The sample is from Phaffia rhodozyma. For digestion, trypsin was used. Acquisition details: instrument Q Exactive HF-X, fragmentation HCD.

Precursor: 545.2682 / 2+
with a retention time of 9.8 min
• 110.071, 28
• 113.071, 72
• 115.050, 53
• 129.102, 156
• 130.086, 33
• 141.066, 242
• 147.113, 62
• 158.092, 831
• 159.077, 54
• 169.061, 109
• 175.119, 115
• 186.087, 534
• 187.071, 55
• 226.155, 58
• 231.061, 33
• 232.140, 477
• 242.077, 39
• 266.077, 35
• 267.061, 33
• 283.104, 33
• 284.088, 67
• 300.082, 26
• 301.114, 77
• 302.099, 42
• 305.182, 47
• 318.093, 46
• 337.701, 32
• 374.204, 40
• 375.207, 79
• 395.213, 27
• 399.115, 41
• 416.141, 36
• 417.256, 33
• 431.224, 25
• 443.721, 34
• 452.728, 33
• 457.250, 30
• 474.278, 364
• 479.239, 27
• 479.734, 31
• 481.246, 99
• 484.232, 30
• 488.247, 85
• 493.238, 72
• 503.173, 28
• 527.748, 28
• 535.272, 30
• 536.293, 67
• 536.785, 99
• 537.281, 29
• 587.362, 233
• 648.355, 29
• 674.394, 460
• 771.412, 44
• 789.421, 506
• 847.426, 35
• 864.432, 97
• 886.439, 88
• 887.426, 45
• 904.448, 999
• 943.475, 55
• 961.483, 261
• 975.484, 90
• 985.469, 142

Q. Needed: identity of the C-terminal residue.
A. Arginine (R).

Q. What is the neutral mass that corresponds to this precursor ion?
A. 1088.522 Da, which is the difference m/z − 1.00728 multiplied by 2.

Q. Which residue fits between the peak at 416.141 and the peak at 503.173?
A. The gap is 87.032, which matches serine (S), residue mass 87.032.

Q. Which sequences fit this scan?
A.
1. NADDSLK[GG]GR [99%]

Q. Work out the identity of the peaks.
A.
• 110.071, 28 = unknown
• 113.071, 72 = unknown
• 115.050, 53 = unknown
• 129.102, 156 = unknown
• 130.086, 33 = unknown
• 141.066, 242 = unknown
• 147.113, 62 = unknown
• 158.092, 831 = a2+
• 159.077, 54 = int AD-CO
• 169.061, 109 = b2-NH3+
• 175.119, 115 = y1+
• 186.087, 534 = b2+
• 187.071, 55 = int AD
• 226.155, 58 = unknown
• 231.061, 33 = int DD
• 232.140, 477 = y2+
• 242.077, 39 = unknown
• 266.077, 35 = unknown
• 267.061, 33 = unknown
• 283.104, 33 = b3-H2O+
• 284.088, 67 = b3-NH3+
• 300.082, 26 = int DDS-H2O
• 301.114, 77 = b3+
• 302.099, 42 = int ADD
• 305.182, 47 = unknown
• 318.093, 46 = int DDS
• 337.701, 32 = y5++
• 374.204, 40 = unknown
• 375.207, 79 = unknown
• 395.213, 27 = y6++
• 399.115, 41 = b4-NH3+
• 416.141, 36 = b4+
• 417.256, 33 = unknown
• 431.224, 25 = unknown
• 443.721, 34 = y7-H2O++
• 452.728, 33 = y7++
• 457.250, 30 = y3-NH3+
• 474.278, 364 = y3+
• 479.239, 27 = y8-H2O++
• 479.734, 31 = y8-NH3++
• 481.246, 99 = unknown
• 484.232, 30 = unknown
• 488.247, 85 = y8++
• 493.238, 72 = unknown
• 503.173, 28 = b5+
• 527.748, 28 = unknown
• 535.272, 30 = unknown
• 536.293, 67 = unknown
• 536.785, 99 = unknown
• 537.281, 29 = unknown
• 587.362, 233 = y4+
• 648.355, 29 = unknown
• 674.394, 460 = y5+
• 771.412, 44 = y6-H2O+
• 789.421, 506 = y6+
• 847.426, 35 = unknown
• 864.432, 97 = unknown
• 886.439, 88 = y7-H2O+
• 887.426, 45 = y7-NH3+
• 904.448, 999 = y7+
• 943.475, 55 = unknown
• 961.483, 261 = unknown
• 975.484, 90 = y8+
• 985.469, 142 = unknown
Likely co-fragmented peptide: KPSELTEGTK, 2+, precursor 545.29. Ions: y1+ 147.113, b2+ 226.155, y3+ 305.182, y5+ 535.272, y6+ 648.355, y8+ 864.432, b9+ 943.475, y9+ 961.483